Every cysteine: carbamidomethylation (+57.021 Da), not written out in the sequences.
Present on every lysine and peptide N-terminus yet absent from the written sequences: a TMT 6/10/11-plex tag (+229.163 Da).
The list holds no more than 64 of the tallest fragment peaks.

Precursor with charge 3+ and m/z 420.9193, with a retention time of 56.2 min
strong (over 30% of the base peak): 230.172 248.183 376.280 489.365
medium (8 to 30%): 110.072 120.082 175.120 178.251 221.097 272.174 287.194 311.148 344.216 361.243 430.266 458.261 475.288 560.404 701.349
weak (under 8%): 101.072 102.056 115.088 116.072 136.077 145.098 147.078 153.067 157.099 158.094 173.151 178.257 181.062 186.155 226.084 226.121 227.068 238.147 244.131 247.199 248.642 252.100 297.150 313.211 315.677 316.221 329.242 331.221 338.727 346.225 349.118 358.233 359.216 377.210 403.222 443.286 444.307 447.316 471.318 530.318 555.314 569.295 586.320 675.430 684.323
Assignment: GGNQDALK (secure)
Mods: only the fixed ones | Elemental formula: C48[13C]8H95N13[15N]2O17 | Calculated monoisotopic mass: 1259.7239 Da | Intensity explained: 42% | Measured neutral mass: 1259.736 Da | Order not shown by the fragments: none
Labelled peaks: [(376.280, "y1"), (489.365, "y2"), (560.404, "y3"), (675.430, "y4"), (287.194, "b1"), (344.216, "b2"), (458.261, "b3"), (586.320, "b4"), (701.349, "b5"), (569.295, "b4-17"), (684.323, "b5-17"), (316.221, "a2"), (430.266, "a3"), (101.072, "immonium Q"), (230.172, "whole tag")]

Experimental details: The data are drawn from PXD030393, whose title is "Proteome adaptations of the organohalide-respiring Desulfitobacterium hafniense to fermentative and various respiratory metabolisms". The sample analysed here came from Desulfitobacterium hafniense DCB-2. Recorded for this sample: strain: DCB-2; material: cells; extract: OFF-Gel peptide fraction; fraction: 06. Digest: trypsin. Setup: Orbitrap Fusion Lumos, HCD.